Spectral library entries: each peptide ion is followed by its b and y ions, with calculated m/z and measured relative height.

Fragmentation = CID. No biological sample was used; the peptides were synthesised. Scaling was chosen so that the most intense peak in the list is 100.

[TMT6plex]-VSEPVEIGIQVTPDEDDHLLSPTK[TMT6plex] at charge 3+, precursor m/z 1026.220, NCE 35
329.239	5	b(1)
331.208	2	y(4)^2
376.276	16	y(1)
416.271	6	b(2)
477.323	5	y(2)
512.821	9	y(7)^2
545.313	33	b(3)
570.335	6	y(8)^2
574.376	88	y(3)
627.848	4	y(9)^2
642.366	4	b(4)
661.408	100	y(4)
692.370	13	y(10)^2
741.434	40	b(5)
749.883	4	y(11)^2
774.492	88	y(5)
798.409	60	y(12)^2
848.933	42	y(13)^2
870.477	54	b(6)
887.576	32	y(6)
898.467	12	y(14)^2
962.497	8	y(15)^2
983.561	46	b(7)
1040.583	33	b(8)
1047.549	11	y(17)^2
1095.542	41	b(18)^2
1104.091	12	y(18)^2
1139.662	11	y(8)
1152.084	63	b(19)^2
1153.667	61	b(9)
1168.613	5	y(19)^2
1208.626	92	b(20)^2
1218.147	2	y(20)^2
1252.142	39	b(21)^2
1254.689	7	y(9)
1266.673	35	y(21)^2
1281.725	17	b(10)
1331.195	5	y(22)^2
1351.192	4	b(23)^2
1374.711	19	y(23)^2
1380.794	30	b(11)
1383.732	6	y(10)
1481.841	39	b(12)
1498.759	6	y(11)
1578.894	5	b(13)
1595.811	61	y(12)
1693.921	10	b(14)
1696.859	21	y(13)
1795.927	6	y(14)
1822.964	4	b(15)
1923.986	2	y(15)
1937.990	8	b(16)

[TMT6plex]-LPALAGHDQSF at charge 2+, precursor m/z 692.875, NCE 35
253.118	3	y(2)
343.254	22	b(1)
345.646	1	y(6)^2
381.177	4	y(3)
440.307	1	b(2)
445.276	13	b(7)^2
473.225	3	y(9)^2
496.204	2	y(4)
502.790	51	b(8)^2
511.344	33	b(3)
566.819	100	b(9)^2
610.335	81	b(10)^2
624.428	25	b(4)
633.263	8	y(5)
695.465	5	b(5)
752.487	21	b(6)
761.321	10	y(7)
874.405	5	y(8)
889.546	16	b(7)
1004.573	16	b(8)
1042.495	26	y(10)

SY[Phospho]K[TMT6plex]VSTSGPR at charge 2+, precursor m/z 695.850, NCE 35
272.172	30	y(2)
302.656	3	y(6)^2
329.193	51	y(3)
331.069	4	b(2)
416.225	60	y(4)
488.241	4	b(6)^2
517.273	60	y(5)
530.819	43	y(8)^2
560.268	4	b(8)^2
604.305	78	y(6)
608.794	34	b(9)^2
652.334	18	y(9)^2
688.327	26	b(3)
703.373	23	y(7)
787.395	100	b(4)
874.427	15	b(5)
975.475	7	b(6)
1060.631	3	y(8)
1062.507	4	b(7)
1119.528	32	b(8)
1216.581	41	b(9)

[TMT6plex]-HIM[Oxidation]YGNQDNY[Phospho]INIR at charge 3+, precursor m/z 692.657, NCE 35
288.203	12	y(2)
314.178	15	b(3)^2
367.229	13	b(1)
379.683	3	y(5)^2
395.710	9	b(4)^2
402.246	20	y(3)
424.220	7	b(5)^2
436.705	9	y(6)^2
480.313	19	b(2)
481.242	21	b(6)^2
494.218	7	y(7)^2
515.330	32	y(4)
545.271	45	b(7)^2
558.248	30	y(8)^2
602.785	51	b(8)^2
615.269	26	y(9)^2
627.349	100	b(3)
643.780	80	y(10)^2
659.806	52	b(9)^2
725.312	15	y(11)^2
758.360	21	y(5)
781.321	25	b(10)^2
790.412	20	b(4)
798.829	11	y(12)^2
837.863	7	b(11)^2
847.433	25	b(5)
855.371	10	y(13)^2
872.403	32	y(6)
894.884	18	b(12)^2
951.426	26	b(13)^2
961.476	26	b(6)
987.430	38	y(7)
1089.535	4	b(7)
1115.488	2	y(8)
1204.562	2	b(8)
1229.531	17	y(9)
1286.552	3	y(10)

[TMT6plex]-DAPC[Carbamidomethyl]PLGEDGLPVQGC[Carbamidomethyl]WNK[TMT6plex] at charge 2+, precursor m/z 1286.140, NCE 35
376.276	2	y(1)
416.234	7	b(2)
490.319	5	y(2)
513.287	3	b(3)
673.318	16	b(4)
676.398	7	y(3)
770.370	3	b(5)
836.429	4	y(4)
883.455	17	b(6)
893.450	24	y(5)
940.476	8	b(7)
949.985	5	y(15)^2
1021.509	17	y(6)
1069.519	18	b(8)
1078.527	8	y(17)^2
1114.046	4	y(18)^2
1120.577	2	y(7)
1184.546	93	b(9)
1217.630	100	y(8)
1241.567	13	b(10)
1330.714	5	y(9)
1354.651	49	b(11)
1387.735	86	y(10)
1451.704	1	b(12)
1502.762	13	y(11)
1550.772	9	b(13)
1631.805	3	y(12)
1678.831	8	b(14)
1688.826	12	y(13)
1735.852	1	b(15)
1801.910	1	y(14)
1895.883	1	b(16)
1898.963	11	y(15)

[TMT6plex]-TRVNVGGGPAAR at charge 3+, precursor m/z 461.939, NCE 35
175.119	13	y(1)
207.627	3	y(4)^2
236.137	2	y(5)^2
244.163	5	b(2)^2
246.156	1	y(2)
293.159	2	y(7)^2
293.697	1	b(3)^2
317.193	3	y(3)
331.218	1	b(1)
342.693	5	y(8)^2
350.719	10	b(4)^2
400.253	6	b(5)^2
414.246	9	y(4)
428.764	6	b(6)^2
449.249	5	y(10)^2
471.267	8	y(5)
485.785	24	b(8)^2
487.319	2	b(2)
527.299	2	y(11)^2
528.289	17	y(6)
534.312	15	b(9)^2
569.830	100	b(10)^2
585.310	43	y(7)
586.387	12	b(3)
605.349	45	b(11)^2
684.379	12	y(8)
700.430	2	b(4)
798.422	2	y(9)
799.499	1	b(5)
897.490	2	y(10)
970.563	2	b(8)

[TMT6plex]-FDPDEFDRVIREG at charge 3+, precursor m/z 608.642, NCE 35
361.183	1	y(3)
365.222	9	y(6)^2
377.239	2	b(1)
474.267	2	y(4)
492.266	46	b(2)
496.270	12	y(8)^2
560.791	30	y(9)^2
573.336	4	y(5)
589.318	2	b(3)
626.296	2	b(8)^2
666.831	100	y(11)^2
675.830	2	b(9)^2
704.345	19	b(4)
729.437	2	y(6)
732.372	2	b(10)^2
833.388	7	b(5)
1095.483	3	b(7)

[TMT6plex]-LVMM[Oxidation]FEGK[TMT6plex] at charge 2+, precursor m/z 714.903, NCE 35
343.254	63	b(1)
376.276	12	y(1)
433.297	100	y(2)
442.323	79	b(2)
543.780	3	y(7)^2
562.340	30	y(3)
573.363	60	b(3)
709.408	21	y(4)
720.399	7	b(4)
856.444	24	y(5)
867.467	11	b(5)
987.484	51	y(6)
996.510	45	b(6)
1053.531	9	b(7)
1086.552	47	y(7)

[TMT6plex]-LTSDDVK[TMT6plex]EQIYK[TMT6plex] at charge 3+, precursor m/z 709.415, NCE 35
343.254	7	b(1)
376.276	8	y(1)
444.302	3	b(2)
531.334	2	b(3)
539.339	19	y(2)
609.361	11	b(7)^2
633.895	8	y(6)^2
646.361	25	b(4)
652.423	11	y(3)
673.882	22	b(8)^2
683.429	100	y(7)^2
737.911	21	b(9)^2
740.942	36	y(8)^2
761.388	47	b(5)
780.482	18	y(4)
794.453	17	b(10)^2
798.456	5	y(9)^2
841.972	10	y(10)^2
860.456	4	b(6)
875.985	10	b(11)^2
892.496	32	y(11)^2
909.524	8	y(5)

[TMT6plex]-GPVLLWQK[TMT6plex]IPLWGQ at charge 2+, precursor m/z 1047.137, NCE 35
390.177	3	y(3)
483.313	10	b(3)
596.397	21	b(4)
599.861	2	y(8)^2
600.314	21	y(5)
690.942	38	b(8)^2
709.481	24	b(5)
713.398	4	y(6)
747.484	100	b(9)^2
749.443	2	y(10)^2
796.010	8	b(10)^2
852.552	73	b(11)^2
895.560	13	b(6)
945.592	26	b(12)^2
974.103	18	b(13)^2
1023.619	12	b(7)
1070.656	8	y(7)
1198.715	8	y(8)
1380.877	20	b(8)
1384.794	14	y(9)
1493.961	48	b(9)
1497.878	6	y(10)
1610.962	3	y(11)
1704.098	1	b(11)
1807.083	1	y(13)